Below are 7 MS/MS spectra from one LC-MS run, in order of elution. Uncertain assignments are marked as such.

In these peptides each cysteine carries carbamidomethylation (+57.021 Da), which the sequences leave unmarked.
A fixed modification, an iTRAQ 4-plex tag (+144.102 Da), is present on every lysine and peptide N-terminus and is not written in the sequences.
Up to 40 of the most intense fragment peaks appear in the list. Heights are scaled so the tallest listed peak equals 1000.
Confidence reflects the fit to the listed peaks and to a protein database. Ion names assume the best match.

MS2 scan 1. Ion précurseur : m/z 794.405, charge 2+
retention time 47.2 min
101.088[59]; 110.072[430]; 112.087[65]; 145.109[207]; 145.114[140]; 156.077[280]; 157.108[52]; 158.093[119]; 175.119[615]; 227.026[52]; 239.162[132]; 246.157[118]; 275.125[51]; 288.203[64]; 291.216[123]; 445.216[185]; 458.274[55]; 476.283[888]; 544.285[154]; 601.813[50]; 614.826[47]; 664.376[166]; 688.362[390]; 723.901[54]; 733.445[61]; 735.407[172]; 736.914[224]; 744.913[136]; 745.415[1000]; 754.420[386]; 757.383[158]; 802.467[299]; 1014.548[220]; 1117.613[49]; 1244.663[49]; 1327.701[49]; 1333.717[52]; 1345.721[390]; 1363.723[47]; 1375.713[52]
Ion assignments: y(1) at 175.119, y(2) at 288.203, y(4) at 476.283, y(6) at 688.362, b(1) at 246.157, b(4) at 733.445, y(1)-H2O at 157.108, y(1)-NH3 at 158.093, y(4)-H2O at 458.274, y(7)-H3PO4 at 757.383, y(10)-H3PO4 at 1244.663, b(5)-H3PO4 at 802.467, b(7)-H3PO4 at 1014.548, b(9)-H3PO4 2+ at 601.813, precursor-H3PO4 2+ at 745.415, imm R-NH3 at 112.087, intact tag at 145.109
Leading candidate: TQSKS(ph)PDSTLR
Posterior probability: 0.99
Also possible: none

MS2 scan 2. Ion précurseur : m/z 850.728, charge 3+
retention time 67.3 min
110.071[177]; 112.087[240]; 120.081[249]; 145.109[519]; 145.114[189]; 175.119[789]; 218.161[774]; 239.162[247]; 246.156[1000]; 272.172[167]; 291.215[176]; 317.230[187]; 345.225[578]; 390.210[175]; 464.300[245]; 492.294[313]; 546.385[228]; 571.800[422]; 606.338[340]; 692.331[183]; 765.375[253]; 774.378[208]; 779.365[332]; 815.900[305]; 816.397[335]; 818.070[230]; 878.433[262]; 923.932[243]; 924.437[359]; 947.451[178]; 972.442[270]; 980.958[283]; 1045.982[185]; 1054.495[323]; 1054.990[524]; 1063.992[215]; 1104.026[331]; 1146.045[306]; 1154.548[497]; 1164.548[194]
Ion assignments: y(1) at 175.119, y(3) at 390.210, y(6) at 692.331, y(7) at 779.365, y(8) at 878.433, b(1) at 246.156, b(2) at 345.225, b(3) at 492.294, b(4) at 606.338, y(9)-H3PO4 at 947.451, y(14)-H3PO4 2+ at 765.375, y(15)-H3PO4 2+ at 815.900, y(17)-H3PO4 2+ at 923.932, y(18)-H3PO4 2+ at 980.958, y(19)-H3PO4 2+ at 1054.495, y(20)-H3PO4 2+ at 1104.026, a(1) at 218.161, a(2) at 317.230, a(3) at 464.300, precursor-H3PO4 3+ at 818.070, imm R-NH3 at 112.087, imm F at 120.081, intact tag at 145.109, y(15)-H3PO4 2+ isotope at 816.397, y(17)-H3PO4 2+ isotope at 924.437, y(19)-H3PO4 2+ isotope at 1054.990
Leading candidate: TVFNSETPSRQNS(ph)VSSNTSQR
Posterior probability: 0.55
Also possible: TVFNSET(ph)PSRQNSVSSNTSQR - 0.25; TVFNS(ph)ETPSRQNSVSSNTSQR - 0.10

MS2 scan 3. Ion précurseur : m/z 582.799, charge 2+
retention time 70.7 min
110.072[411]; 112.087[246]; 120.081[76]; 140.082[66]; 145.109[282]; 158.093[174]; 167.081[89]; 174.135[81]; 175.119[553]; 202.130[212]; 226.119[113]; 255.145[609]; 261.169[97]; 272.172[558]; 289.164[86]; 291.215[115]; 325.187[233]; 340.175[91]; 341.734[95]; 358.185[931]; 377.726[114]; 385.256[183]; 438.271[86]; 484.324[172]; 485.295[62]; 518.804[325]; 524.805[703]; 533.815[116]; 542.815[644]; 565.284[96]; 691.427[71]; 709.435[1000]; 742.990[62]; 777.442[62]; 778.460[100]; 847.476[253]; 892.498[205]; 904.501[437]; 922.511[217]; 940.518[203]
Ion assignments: y(1) at 175.119, y(2) at 272.172, y(3) at 385.256, y(4) at 484.324, y(6) at 709.435, b(1) at 202.130, b(2) at 289.164, y(1)-NH3 at 158.093, y(2)-NH3 at 255.145, y(7)-H3PO4 at 778.460, b(3)-H3PO4 at 358.185, b(8)-H3PO4 at 892.498, a(1) at 174.135, a(2) at 261.169, precursor-H3PO4 2+ at 533.815, PQ internal at 226.119, PQV internal at 325.187, PQVL internal at 438.271, imm R-NH3 at 112.087, intact tag at 145.109
Leading candidate: GSS(ph)PQVLPR
Posterior probability: 0.99
Also possible: none

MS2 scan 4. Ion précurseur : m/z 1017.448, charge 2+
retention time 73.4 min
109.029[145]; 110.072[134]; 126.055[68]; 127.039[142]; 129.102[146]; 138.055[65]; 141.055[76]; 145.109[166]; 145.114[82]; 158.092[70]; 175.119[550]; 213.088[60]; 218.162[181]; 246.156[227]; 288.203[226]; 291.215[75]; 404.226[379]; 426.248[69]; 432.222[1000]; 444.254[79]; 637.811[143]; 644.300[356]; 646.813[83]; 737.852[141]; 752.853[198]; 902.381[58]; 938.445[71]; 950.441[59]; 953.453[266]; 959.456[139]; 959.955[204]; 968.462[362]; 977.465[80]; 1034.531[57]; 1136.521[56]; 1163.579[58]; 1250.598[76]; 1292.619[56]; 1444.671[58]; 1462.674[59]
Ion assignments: y(1) at 175.119, y(2) at 288.203, b(1) at 246.156, b(3) at 432.222, b(5) at 644.300, b(7) at 902.381, y(1)-NH3 at 158.092, y(4)-H3PO4 at 444.254, y(9)-H3PO4 at 1034.531, y(10)-H3PO4 at 1163.579, y(11)-H3PO4 at 1292.619, y(11)-H3PO4 2+ at 646.813, y(13)-H3PO4 2+ at 752.853, a(1) at 218.162, a(3) at 404.226, precursor-H3PO4 2+ at 968.462, PD internal at 213.088, intact tag at 145.109
Leading candidate: TGEPDEEEGTFRSS(ph)IR
Posterior probability: 0.60
Also possible: TGEPDEEEGTFRS(ph)SIR - 0.35; TGEPDEEEGT(ph)FRSSIR - 0.05

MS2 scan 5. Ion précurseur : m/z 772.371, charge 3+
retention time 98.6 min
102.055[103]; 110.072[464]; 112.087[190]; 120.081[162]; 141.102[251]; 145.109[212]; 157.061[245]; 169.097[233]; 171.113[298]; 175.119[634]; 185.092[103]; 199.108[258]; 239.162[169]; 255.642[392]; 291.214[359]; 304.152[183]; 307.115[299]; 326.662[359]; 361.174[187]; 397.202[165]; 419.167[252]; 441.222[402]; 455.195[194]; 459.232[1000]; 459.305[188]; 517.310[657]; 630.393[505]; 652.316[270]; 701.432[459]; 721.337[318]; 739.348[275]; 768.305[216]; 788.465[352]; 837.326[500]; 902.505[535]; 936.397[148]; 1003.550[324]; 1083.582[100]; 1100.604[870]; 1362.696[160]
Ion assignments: y(1) at 175.119, y(4) at 517.310, y(5) at 630.393, y(6) at 701.432, y(7) at 788.465, y(8) at 902.505, y(9) at 1003.550, y(10) at 1100.604, b(6) at 768.305, y(10)-NH3 at 1083.582, b(4)-H3PO4 at 459.232, b(7)-H2O at 837.326, b(8)-H2O at 936.397, PT-CO internal at 171.113, SP internal at 185.092, PT internal at 199.108, SVSS internal at 361.174, imm R-NH3 at 112.087, intact tag at 145.109
Leading candidate: TGSS(ph)PNSVSSSPTNSAITQLR
Posterior probability: 0.75
Also possible: TGS(ph)SPNSVSSSPTNSAITQLR - 0.20

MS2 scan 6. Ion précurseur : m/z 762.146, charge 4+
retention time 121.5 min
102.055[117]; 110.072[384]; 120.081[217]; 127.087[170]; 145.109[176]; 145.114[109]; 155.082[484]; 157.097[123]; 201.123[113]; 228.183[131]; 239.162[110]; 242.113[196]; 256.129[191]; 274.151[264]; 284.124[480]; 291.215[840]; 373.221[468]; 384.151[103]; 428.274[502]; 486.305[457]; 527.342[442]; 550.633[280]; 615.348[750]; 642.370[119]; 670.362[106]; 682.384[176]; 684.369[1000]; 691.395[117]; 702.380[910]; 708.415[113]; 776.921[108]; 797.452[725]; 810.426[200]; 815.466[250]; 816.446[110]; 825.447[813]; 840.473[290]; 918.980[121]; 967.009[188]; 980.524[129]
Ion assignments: y(1) at 291.215, y(2) at 428.274, y(3) at 527.342, y(4) at 642.370, y(6) at 840.473, b(1) at 274.151, b(2) at 373.221, b(3) at 486.305, b(4) at 615.348, b(5) at 702.380, b(6) at 815.466, y(8)-H3PO4 at 980.524, y(12)-H3PO4 2+ at 776.921, y(13)-H3PO4 2+ at 825.447, y(16)-H3PO4 2+ at 967.009, b(5)-H2O at 684.369, b(6)-H2O at 797.452, PG-CO internal at 127.087, PG internal at 155.082, SI internal at 201.123, SPG internal at 242.113, PGE internal at 284.124, PGDQK internal at 670.362, imm E at 102.055, imm H at 110.072, intact tag at 145.109
Leading candidate: EVLESILSPGEPGDQKAS(ph)PTDVHK
Posterior probability: 0.98
Also possible: none

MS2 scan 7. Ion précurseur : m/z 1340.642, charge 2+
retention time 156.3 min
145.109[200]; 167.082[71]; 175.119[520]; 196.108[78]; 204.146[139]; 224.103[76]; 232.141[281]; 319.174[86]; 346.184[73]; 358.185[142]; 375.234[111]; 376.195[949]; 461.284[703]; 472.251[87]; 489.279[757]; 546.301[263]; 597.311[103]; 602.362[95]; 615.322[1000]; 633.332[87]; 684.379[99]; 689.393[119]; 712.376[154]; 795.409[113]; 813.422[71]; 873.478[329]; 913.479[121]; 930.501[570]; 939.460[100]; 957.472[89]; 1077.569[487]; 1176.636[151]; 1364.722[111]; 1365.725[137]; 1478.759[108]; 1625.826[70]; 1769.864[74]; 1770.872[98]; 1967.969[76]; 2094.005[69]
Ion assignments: y(1) at 175.119, y(3) at 375.234, y(5) at 602.362, y(6) at 689.393, y(8) at 873.478, y(9) at 930.501, y(10) at 1077.569, y(11) at 1176.636, y(13) at 1364.722, y(14) at 1478.759, y(15) at 1625.826, y(15) 2+ at 813.422, y(19) at 1967.969, b(1) at 232.141, b(2) at 319.174, b(3) at 376.195, b(4) at 489.279, b(5) at 546.301, y(4)-NH3 at 472.251, y(9)-NH3 at 913.479, b(3)-H2O at 358.185, b(6)-H3PO4 at 615.322, b(7)-H3PO4 at 712.376, b(10)-H3PO4 at 957.472, a(1) at 204.146, a(4) at 461.284, intact tag at 145.109, y(13) isotope at 1365.725
Leading candidate: SSGLGS(ph)PTGSFNSTVFGPSSLNSLR
Posterior probability: 0.55
Also possible: SSGLGSPT(ph)GSFNSTVFGPSSLNSLR - 0.25; SSGLGSPTGS(ph)FNSTVFGPSSLNSLR - 0.15

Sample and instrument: Sample species: Mus musculus. Conditions of this sample: material: primary astrocytes; extract: singly phosphorylated peptides; fraction: 2. The proteins were cleaved with trypsin. Measured on Q Exactive.